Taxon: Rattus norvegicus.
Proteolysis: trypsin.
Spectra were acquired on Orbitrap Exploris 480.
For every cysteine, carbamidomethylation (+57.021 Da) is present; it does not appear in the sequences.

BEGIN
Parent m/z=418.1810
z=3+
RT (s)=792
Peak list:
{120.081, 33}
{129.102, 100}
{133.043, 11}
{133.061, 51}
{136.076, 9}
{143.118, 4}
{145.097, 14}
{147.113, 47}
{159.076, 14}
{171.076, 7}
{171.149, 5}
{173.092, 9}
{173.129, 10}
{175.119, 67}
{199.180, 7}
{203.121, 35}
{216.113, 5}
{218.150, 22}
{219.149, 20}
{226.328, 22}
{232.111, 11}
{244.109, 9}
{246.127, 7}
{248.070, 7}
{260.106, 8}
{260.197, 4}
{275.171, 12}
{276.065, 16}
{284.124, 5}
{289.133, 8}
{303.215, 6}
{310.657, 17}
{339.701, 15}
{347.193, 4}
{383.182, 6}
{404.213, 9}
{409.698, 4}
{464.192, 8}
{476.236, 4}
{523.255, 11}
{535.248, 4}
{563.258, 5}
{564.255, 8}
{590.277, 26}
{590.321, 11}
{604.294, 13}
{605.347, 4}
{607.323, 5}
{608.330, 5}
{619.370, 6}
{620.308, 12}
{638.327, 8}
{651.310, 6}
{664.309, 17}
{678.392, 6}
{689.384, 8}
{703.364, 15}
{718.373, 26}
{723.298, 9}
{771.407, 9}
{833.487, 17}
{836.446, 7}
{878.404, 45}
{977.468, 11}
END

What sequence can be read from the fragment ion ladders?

Precursor m/z 418.1810, charge 3+, neutral mass 1251.521 Da.

y ladder as read from the C-terminus, with water plus a proton (19.018) as the base:
y1 147.113: +128.095 = K
y2 218.150: +71.037 = A
y3 275.171: +57.021 = G
y4 404.213: +129.042 = E
y? 590.277: +186.064 = maybe W, or A + D, or E + G; order not shown
y? 718.373: +128.096 = K
y? 878.404: +160.031 = C(+57.02)
y? 977.468: +99.064 = V
The last y ion falls 275.06 short of MH+, which corresponds to maybe C(+57.02) + D; order not shown

So far the sequence reads [gap 275.06]VCK[gap 186.064]EGAK, with masses in place of the unread parts.

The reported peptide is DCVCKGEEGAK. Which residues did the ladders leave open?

275.06 Da is DC[Carbamidomethyl], whose residues add up to 275.058.
186.064 Da is GE, whose residues add up to 186.064.
The whole peptide comes to 1251.522 Da, against 1251.521 measured.

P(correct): 99%
Assignments: 129.102: y1-H2O+, 133.043: C(cam) immonium, 147.113: y1+, 218.150: y2+, 248.070: a2+, 275.171: y3+, 276.065: b2+, 404.213: y4+, 590.277: y6+, 718.373: y7+, 878.404: y8+, 977.468: y9+